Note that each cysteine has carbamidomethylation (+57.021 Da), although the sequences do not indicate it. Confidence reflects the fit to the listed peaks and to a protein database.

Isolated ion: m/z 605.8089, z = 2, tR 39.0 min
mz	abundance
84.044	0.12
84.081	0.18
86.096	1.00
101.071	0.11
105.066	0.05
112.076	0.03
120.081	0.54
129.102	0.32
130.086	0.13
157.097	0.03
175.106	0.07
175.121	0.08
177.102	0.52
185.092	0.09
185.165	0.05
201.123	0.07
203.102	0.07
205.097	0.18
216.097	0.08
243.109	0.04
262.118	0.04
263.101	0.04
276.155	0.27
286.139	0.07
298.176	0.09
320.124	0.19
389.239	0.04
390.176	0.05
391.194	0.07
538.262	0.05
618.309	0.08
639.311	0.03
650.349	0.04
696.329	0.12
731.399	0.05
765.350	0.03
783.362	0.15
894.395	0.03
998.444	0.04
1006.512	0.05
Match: GFDLQNFIKE 99%
PTMs: none
Chemical formula: C56H83N13O17
Intensity explained: 64%
Bond coverage: 5 of 9
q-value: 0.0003
Neutral mass: 1209.603 Da
Annotation: 84.044 (imm(E-H2O)), 84.081 (imm(K-NH3)), 86.096 (imm(L/I)), 101.071 (imm(Q)), 120.081 (imm(F)), 177.102 (a2), 205.097 (b2), 243.109 (int(QN)), 262.118 (int(NF)), 263.101 (int(FD)), 276.155 (y2), 320.124 (b3), 389.239 (y3), 390.176 (int(QNF)), 650.349 (y5), 1006.512 (y8)

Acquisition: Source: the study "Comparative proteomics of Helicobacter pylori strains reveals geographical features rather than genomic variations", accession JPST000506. Recorded for this sample: organism: Helicobacter pylori. The peptides result from digestion with trypsin.